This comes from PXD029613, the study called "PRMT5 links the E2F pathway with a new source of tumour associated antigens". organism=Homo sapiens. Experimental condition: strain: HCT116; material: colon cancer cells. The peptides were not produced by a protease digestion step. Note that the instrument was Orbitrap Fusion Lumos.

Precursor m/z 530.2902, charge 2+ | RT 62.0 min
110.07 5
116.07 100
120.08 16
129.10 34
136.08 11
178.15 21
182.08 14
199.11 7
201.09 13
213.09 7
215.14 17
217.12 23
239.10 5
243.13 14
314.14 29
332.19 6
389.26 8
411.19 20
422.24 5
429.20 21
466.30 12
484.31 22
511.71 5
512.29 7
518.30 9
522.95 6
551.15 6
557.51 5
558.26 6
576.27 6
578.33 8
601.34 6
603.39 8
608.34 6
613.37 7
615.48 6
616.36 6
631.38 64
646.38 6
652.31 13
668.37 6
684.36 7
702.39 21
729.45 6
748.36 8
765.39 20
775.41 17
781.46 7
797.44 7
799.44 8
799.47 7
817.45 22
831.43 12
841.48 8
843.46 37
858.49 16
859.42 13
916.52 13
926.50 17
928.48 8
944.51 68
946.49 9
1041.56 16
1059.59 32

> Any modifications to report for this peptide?
Nope.

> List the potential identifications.
#1 LEKLFPDTP, almost certain

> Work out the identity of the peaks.
116.07 [y1]; 120.08 [imm. F]; 199.11 [y2-H2O]; 213.09 [int PD]; 215.14 [a2]; 217.12 [y2]; 243.13 [b2]; 314.14 [y3-H2O]; 389.26 [int KLF]; 411.19 [y4-H2O]; 422.24 [b7(2+)]; 429.20 [y4]; 466.30 [b4-H2O]; 484.31 [b4]; 518.30 [int EKLF]; 558.26 [y5-H2O]; 576.27 [y5]; 603.39 [a5]; 613.37 [b5-H2O]; 631.38 [b5]; 799.44 [y7-H2O]; 817.45 [y7]; 843.46 [b7]; 916.52 [a8]; 926.50 [b8-H2O]; 928.48 [y8-H2O]; 944.51 [b8]; 946.49 [y8]

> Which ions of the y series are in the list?
y1, y2, y4, y5, y7 and y8.